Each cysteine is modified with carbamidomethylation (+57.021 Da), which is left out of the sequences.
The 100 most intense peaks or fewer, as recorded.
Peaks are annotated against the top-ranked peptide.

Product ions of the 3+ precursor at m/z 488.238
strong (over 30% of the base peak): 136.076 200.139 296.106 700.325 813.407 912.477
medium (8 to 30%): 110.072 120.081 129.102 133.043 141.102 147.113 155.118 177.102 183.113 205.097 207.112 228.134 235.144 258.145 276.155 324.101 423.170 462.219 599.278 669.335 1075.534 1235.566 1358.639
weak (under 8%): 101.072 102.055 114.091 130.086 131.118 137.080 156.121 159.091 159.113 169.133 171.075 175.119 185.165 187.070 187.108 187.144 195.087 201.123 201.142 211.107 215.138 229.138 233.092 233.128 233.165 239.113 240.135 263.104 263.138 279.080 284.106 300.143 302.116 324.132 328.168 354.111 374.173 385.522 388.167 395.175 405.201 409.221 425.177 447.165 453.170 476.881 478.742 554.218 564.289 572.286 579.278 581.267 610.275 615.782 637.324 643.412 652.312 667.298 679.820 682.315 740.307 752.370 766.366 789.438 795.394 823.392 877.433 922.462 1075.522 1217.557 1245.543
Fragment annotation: 147.113 y1 +K, 276.155 y2 +E, 405.201 y3 +E, 462.219 y4 +G, 599.278 y5 +H, 300.143 y5^2, 700.325 y6 +T, 813.407 y7 +I, 912.477 y8 +V, 1075.534 y9 +Y, 1235.566 y10 +C, 228.134 b2 +NI, 388.167 b3 +C, 129.102 y1-H2O, 130.086 y1-NH3, 258.145 y2-H2O, 581.267 y5-H2O, 682.315 y6-H2O, 795.394 y7-H2O, 1217.557 y10-H2O, 211.107 b2-NH3, 200.139 a2, 187.070 int. GE, 187.144 int. IT-CO, 195.087 int. HG, 215.138 int. IT, 235.144 int. YV-CO, 239.113 int. TH, 263.138 int. YV, 296.106 int. CY-CO, 324.101 int. CY, 324.132 int. HGE, 409.221 int. ITHG, 423.170 int. CYV, 425.177 int. THGE, 453.170 int. HGEE, 102.055 E immonium, 110.072 H immonium, 133.043 C(cam) immonium, 136.076 Y immonium, 137.080 Y immonium M+1, 201.142 a2 M+1, 229.138 b2 M+1
Sequence: NICYVITHGEEK
Probability correct: 0.99
Modified residues: only the fixed ones; Formula: C63H99N17O21S; Calculated mass: 1461.6922 Da; Bonds covered: 10 of 11; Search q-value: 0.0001; Observed mass: 1461.692 Da; Residues whose order the peaks leave open: N1-I2

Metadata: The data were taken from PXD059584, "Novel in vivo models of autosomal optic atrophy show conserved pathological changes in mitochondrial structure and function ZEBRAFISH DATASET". Source organism: Danio rerio. Recorded for this sample: material: larval heads. Digestion enzyme: trypsin. MS used: Q Exactive. Processing: isotope clusters collapsed and converted to charge 1; other peaks left as measured.